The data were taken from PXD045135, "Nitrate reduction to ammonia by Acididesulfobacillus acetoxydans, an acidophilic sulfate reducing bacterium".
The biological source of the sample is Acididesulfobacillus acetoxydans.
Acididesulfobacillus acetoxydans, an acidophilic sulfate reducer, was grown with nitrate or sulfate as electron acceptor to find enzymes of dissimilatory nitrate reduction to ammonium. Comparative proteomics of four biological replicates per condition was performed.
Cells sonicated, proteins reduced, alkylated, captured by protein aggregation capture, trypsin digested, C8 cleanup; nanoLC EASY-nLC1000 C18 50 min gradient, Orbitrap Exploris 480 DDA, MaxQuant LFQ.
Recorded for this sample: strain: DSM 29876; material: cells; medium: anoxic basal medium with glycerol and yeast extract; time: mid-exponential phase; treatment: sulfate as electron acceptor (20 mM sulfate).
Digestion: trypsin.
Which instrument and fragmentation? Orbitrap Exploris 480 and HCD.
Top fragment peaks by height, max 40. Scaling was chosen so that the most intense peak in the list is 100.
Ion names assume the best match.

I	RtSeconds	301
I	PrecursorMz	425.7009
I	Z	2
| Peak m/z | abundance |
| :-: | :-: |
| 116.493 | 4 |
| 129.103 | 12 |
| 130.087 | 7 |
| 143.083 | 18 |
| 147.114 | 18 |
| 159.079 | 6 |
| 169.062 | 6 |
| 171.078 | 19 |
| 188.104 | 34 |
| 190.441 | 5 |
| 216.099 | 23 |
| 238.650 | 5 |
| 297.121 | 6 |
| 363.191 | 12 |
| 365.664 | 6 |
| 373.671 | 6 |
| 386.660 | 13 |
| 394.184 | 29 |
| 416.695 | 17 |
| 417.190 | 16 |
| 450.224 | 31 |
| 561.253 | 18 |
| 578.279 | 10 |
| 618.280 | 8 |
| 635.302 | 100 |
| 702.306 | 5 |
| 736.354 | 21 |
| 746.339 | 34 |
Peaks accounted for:
* 147.114 = y1
* 363.191 = y3
* 450.224 = y4
* 578.279 = y5
* 635.302 = y6
* 736.354 = y7
* 216.099 = b2
* 129.103 = y1-H2O
* 130.087 = y1-NH3
* 561.253 = y5-NH3
* 618.280 = y6-NH3
* 188.104 = a2
* 416.695 = precursor-H2O++
* 417.190 = precursor-NH3++
* 159.079 = internal TG
Proposed sequence: NTGQSSEK
Match confidence: 99%
Modified residues: none
Monoisotopic mass: 849.3828 Da
Precursor mass error: +5.2 ppm
Explained intensity: 68%
Backbone bonds with an ion: 6 of 7
Protein match: UPF0229 protein ABC1477 (DEACI_1901, A0A8S0XWT2)
Position in protein: 76-83
Species: Acididesulfobacillus acetoxydans
Neutral mass: 849.387 Da